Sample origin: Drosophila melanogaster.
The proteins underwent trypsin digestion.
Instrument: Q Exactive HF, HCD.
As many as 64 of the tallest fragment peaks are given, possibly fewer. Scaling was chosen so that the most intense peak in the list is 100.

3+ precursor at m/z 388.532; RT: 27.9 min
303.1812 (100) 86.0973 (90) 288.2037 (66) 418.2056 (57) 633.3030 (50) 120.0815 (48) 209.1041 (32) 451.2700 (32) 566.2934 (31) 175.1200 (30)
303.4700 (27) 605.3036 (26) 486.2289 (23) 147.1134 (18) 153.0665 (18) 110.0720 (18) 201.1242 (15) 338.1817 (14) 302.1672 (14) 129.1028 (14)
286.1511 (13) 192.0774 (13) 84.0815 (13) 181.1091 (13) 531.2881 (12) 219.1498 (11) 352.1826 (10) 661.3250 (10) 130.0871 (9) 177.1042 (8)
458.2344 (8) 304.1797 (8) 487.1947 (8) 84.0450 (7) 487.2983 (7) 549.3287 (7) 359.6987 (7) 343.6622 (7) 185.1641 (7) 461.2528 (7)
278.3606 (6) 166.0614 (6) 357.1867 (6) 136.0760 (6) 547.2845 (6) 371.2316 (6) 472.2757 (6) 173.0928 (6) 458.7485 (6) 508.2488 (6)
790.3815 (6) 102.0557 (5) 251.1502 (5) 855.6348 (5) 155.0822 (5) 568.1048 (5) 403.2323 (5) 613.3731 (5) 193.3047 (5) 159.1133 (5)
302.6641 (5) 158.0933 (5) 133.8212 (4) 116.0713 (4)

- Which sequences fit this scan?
  1. AEREFIDQR 0.99

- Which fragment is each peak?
  84.0450 immonium E-H2O; 86.0973 immonium L/I; 102.0557 immonium E; 120.0815 immonium F; 158.0933 y1-NH3; 173.0928 a2; 175.1200 y1; 286.1511 y2-NH3; 303.1812 y2; 357.1867 b3; 418.2056 y3; 458.2344 a4; 486.2289 b4; 531.2881 y4; 605.3036 a5; 633.3030 b5; 661.3250 y5-NH3; 790.3815 y6-NH3

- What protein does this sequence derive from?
  Chaperonin containing TCP1 subunit 6 (CCT6, Q9VXQ5), residues 264 to 272.